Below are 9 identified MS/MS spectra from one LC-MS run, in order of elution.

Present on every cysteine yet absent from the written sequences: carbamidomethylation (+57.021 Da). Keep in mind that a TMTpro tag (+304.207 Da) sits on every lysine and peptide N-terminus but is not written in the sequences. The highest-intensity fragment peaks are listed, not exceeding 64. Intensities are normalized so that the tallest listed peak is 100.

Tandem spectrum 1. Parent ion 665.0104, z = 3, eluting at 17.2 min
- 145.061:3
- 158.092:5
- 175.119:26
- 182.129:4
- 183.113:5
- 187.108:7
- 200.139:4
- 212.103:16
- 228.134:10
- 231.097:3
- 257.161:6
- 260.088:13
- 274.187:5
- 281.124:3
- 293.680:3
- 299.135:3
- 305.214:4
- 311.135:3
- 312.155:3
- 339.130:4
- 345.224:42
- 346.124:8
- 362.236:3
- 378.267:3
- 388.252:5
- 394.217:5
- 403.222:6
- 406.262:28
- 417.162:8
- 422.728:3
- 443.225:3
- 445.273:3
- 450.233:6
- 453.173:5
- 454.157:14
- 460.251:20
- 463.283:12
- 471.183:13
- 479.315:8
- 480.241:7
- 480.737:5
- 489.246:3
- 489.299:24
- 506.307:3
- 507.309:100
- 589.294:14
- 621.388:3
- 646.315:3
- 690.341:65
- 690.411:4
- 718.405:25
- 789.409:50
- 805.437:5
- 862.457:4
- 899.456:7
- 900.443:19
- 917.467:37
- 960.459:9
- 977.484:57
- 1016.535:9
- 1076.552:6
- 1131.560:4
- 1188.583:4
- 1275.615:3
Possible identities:
* TTPNSGDVQVTEDAVR (near certain)
Peak identities:
int. SG	145.061
y1-NH3	158.092
y1	175.119
int. VQ-CO	200.139
int. PN	212.103
int. VQ	228.134
int. TE	231.097
y2-NH3	257.161
int. SGD	260.088
y2	274.187
int. PNS-H2O	281.124
int. PNS	299.135
intact tag	305.214
y3	345.224
int. TED	346.124
a1	378.267
b1	406.262
int. TEDA	417.162
y4-NH3	443.225
y8-H2O++	450.233
y4	460.251
int. PNSGD	471.183
a2	479.315
b2-H2O	489.299
b2	507.309
y5	589.294
y6	690.341
a4	690.411
b4	718.405
y7	789.409
b5	805.437
b6	862.457
y8-H2O	899.456
y8-NH3	900.443
y8	917.467
b7-NH3	960.459
b7	977.484
y9	1016.535
b8	1076.552
y10	1131.560
y11	1188.583
y12	1275.615

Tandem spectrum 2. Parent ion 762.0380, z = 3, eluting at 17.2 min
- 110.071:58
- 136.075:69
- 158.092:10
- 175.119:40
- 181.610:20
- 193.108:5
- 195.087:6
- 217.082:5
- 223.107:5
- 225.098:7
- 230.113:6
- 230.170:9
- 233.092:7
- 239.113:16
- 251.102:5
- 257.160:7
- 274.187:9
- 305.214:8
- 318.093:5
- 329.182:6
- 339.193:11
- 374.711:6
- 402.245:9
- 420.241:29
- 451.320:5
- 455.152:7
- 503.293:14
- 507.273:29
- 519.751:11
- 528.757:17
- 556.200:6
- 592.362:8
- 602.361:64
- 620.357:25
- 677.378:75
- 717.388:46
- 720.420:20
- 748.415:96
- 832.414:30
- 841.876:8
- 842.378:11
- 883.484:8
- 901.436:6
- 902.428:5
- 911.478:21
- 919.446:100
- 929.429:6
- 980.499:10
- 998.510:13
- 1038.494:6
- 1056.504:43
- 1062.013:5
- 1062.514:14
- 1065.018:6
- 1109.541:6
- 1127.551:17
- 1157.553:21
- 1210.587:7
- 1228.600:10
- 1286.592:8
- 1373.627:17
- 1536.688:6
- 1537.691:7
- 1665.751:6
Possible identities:
* DSLGAYSETHSDDVTQVR (near certain)
Peak identities:
Imm-H	110.071
Imm-Y	136.075
y1-NH3	158.092
y1	175.119
int. SE	217.082
int. YS-CO	223.107
int. HS	225.098
int. TQ	230.113
int. YS-H2O	233.092
int. TH	239.113
int. YS	251.102
y2-NH3	257.160
y2	274.187
intact tag	305.214
int. SDD	318.093
int. VTQ	329.182
y3	402.245
b1	420.241
int. HSDD	455.152
y4	503.293
b2	507.273
y9-H2O++	519.751
y9++	528.757
a3	592.362
y5	602.361
b3	620.357
b4	677.378
y6	717.388
a5	720.420
b5	748.415
y7	832.414
b13++	841.876
b13++ isotope	842.378
a6	883.484
y8-H2O	901.436
y8-NH3	902.428
b6	911.478
y8	919.446
b7-H2O	980.499
b7	998.510
y9-H2O	1038.494
y9	1056.504
b8-H2O	1109.541
b8	1127.551
y10	1157.553
b9-H2O	1210.587
b9	1228.600
y11	1286.592
y12	1373.627
y13	1536.688
y13 isotope	1537.691

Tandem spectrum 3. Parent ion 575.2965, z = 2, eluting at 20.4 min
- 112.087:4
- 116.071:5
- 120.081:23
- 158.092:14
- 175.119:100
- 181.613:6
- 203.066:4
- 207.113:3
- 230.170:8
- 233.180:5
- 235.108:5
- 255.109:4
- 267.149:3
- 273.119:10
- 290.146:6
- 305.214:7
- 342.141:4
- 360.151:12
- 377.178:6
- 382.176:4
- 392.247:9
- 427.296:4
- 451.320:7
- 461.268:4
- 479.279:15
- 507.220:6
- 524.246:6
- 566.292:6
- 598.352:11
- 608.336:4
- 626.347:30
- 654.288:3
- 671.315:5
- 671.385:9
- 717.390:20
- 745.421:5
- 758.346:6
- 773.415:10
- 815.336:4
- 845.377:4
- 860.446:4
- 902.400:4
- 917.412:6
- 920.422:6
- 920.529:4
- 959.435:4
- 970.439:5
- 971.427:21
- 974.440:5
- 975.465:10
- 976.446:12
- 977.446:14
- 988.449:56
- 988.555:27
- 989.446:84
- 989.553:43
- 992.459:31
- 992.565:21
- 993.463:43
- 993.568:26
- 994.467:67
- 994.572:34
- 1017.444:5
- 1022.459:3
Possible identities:
* SSFFSDR (near certain)
Peak identities:
Imm-R-NH3	112.087
Imm-F	120.081
y1-NH3	158.092
y1	175.119
y2-NH3	273.119
y2	290.146
intact tag	305.214
y3-NH3	360.151
y3	377.178
int. SFF	382.176
b1	392.247
b2-H2O	461.268
b2	479.279
y4-NH3	507.220
y4	524.246
precursor-H2O++	566.292
a3	598.352
b3-H2O	608.336
b3	626.347
y5-NH3	654.288
y5	671.315
a4	745.421
y6	758.346
b4	773.415
b5	860.446

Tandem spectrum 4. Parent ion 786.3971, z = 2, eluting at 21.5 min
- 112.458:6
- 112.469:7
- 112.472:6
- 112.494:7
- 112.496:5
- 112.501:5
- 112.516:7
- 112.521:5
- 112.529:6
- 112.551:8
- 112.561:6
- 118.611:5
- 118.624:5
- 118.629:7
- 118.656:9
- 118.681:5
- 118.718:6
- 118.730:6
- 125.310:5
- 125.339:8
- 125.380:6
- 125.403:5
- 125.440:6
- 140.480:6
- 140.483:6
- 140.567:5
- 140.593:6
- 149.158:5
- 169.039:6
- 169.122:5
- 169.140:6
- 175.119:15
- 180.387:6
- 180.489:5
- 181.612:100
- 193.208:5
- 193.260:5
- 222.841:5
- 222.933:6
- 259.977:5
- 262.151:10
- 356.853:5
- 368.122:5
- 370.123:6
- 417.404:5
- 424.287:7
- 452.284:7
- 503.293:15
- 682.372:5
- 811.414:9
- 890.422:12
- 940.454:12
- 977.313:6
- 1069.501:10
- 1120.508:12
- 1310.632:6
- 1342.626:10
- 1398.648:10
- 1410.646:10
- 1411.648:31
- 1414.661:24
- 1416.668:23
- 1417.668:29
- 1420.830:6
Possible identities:
* FTEEEEQLSR (near certain)
Peak identities:
y1	175.119
y2	262.151
a1	424.287
b1	452.284
y4	503.293
b3	682.372
b4	811.414
y7	890.422
b5	940.454
b6	1069.501
y9	1120.508
b8	1310.632

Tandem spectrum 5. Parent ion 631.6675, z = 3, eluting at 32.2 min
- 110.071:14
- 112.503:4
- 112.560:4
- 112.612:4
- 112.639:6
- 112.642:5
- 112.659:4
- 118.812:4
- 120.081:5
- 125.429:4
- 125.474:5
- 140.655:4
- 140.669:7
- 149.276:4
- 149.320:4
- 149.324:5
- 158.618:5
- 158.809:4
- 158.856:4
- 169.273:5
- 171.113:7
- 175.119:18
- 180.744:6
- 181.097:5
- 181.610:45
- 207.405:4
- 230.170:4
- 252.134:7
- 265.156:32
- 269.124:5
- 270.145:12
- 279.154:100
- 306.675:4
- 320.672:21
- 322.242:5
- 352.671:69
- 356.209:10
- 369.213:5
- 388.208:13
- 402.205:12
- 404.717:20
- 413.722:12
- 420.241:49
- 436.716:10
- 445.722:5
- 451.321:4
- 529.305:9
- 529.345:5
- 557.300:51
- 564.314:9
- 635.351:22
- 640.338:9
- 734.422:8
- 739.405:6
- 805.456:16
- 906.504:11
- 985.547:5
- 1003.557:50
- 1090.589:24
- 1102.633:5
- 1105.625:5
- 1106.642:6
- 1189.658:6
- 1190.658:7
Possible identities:
* DHM[+15.9949]VSPTAVAFLER (near certain)
Peak identities:
Imm-H	110.071
Imm-F	120.081
int. AV	171.113
y1	175.119
b2-H2O++	270.145
b2++	279.154
b3++	352.671
int. PTAV	369.213
b4++	402.205
b1	420.241
b5-H2O++	436.716
b5++	445.722
a2	529.305
b2	557.300
y4	564.314
y5	635.351
b3-CH4SO	640.338
y6	734.422
b4-CH4SO	739.405
y7	805.456
y8	906.504
y9-H2O	985.547
y9	1003.557
y10	1090.589
y11	1189.658
y11 isotope	1190.658

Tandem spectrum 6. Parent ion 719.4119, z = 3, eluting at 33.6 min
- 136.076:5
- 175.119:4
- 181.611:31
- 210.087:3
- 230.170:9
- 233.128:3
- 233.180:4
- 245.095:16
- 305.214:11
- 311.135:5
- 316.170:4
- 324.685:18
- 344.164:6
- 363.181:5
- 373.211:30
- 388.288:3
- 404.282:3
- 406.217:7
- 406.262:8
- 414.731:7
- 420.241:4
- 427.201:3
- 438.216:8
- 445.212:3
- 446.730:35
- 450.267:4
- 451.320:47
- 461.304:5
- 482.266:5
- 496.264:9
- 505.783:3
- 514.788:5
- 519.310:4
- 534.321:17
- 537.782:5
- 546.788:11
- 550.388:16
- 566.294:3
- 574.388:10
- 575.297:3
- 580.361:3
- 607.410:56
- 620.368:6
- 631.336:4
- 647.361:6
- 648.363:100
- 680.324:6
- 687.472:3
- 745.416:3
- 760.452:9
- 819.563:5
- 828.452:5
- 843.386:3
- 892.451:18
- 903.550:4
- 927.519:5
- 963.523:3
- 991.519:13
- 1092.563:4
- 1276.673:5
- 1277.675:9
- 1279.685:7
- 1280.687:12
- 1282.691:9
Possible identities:
* TQNPM[+15.9949]VTGTSVLGVK (near certain)
Peak identities:
int. PM[+15.9949]	245.095
intact tag	305.214
int. PM[+15.9949]V	344.164
b1	406.262
int. PM[+15.9949]VT	445.212
y1	451.320
b2	534.321
y2	550.388
y3	607.410
a3	620.368
b3-NH3	631.336
b3	648.363
b4	745.416
y5	819.563
b5-CH4SO	828.452
b5	892.451
b6-CH4SO	927.519
a6	963.523
b6	991.519
b7	1092.563

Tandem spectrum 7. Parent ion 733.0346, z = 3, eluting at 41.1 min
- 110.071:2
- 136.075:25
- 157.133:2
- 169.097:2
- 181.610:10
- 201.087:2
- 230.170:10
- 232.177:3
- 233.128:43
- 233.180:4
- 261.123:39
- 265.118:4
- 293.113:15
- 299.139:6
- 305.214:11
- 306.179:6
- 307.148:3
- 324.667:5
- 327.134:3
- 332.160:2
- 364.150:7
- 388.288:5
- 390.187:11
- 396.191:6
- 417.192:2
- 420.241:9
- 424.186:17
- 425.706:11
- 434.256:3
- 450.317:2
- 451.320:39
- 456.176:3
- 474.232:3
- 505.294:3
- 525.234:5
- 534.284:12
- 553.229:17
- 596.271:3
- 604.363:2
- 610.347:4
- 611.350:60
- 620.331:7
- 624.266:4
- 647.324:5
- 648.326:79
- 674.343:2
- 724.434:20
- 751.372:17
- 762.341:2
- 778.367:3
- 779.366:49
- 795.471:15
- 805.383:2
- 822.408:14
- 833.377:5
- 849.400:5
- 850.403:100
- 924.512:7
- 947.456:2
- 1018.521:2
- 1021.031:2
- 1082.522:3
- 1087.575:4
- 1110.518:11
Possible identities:
* DNNMAPYYEALCK (near certain)
Peak identities:
Imm-Y	136.075
int. AP	169.097
int. EA	201.087
int. PY-CO	233.128
int. PY	261.123
int. YE-CO	265.118
int. YE	293.113
int. YY-CO	299.139
intact tag	305.214
y2++	306.179
int. YY	327.134
int. APY	332.160
int. YEA	364.150
b1	420.241
int. PYY	424.186
y1	451.320
int. YYE	456.176
b2	534.284
int. PYYE	553.229
y2	611.350
a3	620.331
int. PYYEA	624.266
b3	648.326
y8++	674.343
y3	724.434
a4	751.372
b4-NH3	762.341
b4	779.366
y4	795.471
a5	822.408
b5-NH3	833.377
b5	850.403
y5	924.512
b6	947.456
a7	1082.522
y6	1087.575
b7	1110.518

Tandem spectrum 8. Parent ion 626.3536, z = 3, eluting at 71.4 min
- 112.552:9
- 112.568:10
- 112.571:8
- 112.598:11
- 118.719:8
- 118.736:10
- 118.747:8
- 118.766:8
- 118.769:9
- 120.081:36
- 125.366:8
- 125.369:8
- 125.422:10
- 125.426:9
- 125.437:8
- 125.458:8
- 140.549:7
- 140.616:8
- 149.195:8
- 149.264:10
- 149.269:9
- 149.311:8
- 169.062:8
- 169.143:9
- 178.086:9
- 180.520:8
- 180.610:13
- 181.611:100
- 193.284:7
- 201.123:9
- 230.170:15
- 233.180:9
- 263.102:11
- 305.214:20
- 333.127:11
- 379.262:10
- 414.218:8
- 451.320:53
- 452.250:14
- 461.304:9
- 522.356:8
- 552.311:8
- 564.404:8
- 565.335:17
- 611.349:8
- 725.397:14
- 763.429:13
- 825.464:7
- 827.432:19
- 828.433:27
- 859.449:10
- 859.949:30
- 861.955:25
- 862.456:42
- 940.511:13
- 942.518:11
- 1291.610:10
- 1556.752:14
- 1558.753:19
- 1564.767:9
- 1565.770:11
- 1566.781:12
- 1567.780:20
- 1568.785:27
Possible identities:
* M[+15.9949]LFDLLVNCK (near certain)
Peak identities:
Imm-F	120.081
intact tag	305.214
y1	451.320
b1	452.250
b2	565.335
y2	611.349
y3	725.397
b4-CH4SO	763.429
b4	827.432
b5	940.511

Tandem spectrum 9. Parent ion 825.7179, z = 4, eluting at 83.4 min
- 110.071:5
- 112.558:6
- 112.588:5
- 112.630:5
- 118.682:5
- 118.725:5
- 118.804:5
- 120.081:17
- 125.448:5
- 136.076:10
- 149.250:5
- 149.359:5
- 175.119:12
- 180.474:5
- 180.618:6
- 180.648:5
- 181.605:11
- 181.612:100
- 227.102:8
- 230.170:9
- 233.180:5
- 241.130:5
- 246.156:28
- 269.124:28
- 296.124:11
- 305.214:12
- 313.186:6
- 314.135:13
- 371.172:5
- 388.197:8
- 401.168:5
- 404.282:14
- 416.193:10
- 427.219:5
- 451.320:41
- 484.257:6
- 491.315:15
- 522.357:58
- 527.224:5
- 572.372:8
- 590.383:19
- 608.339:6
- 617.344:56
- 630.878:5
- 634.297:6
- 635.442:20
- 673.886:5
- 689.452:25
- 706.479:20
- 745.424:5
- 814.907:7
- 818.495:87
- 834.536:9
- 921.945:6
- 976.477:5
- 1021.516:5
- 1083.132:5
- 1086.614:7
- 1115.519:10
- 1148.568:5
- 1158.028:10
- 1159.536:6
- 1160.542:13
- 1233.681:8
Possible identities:
* VSVVEPGNFIAATSLYSPESIQAIAK (near certain)
Peak identities:
Imm-F	120.081
Imm-Y	136.076
int. EP	227.102
int. PGN	269.124
int. SPE-H2O	296.124
intact tag	305.214
int. IQA	313.186
int. SPE	314.135
int. SPES	401.168
b1	404.282
int. PGNF	416.193
int. PESI	427.219
y1	451.320
b2	491.315
y2	522.357
b3-H2O	572.372
b3	590.383
y9++	630.878
y3	635.442
b4	689.452
y4	706.479
b5	818.495
y5	834.536
b8	1086.614
b9	1233.681

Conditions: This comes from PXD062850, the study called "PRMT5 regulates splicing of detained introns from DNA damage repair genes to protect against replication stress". Source species: Homo sapiens. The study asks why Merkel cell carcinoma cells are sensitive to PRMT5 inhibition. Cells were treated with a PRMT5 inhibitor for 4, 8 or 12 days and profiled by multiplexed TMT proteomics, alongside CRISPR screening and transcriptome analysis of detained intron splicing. Sample conditions: material: Merkel cell carcinoma cells. Proteolysis: trypsin. The fragmentation method was HCD, and the measurements were made on Orbitrap Eclipse.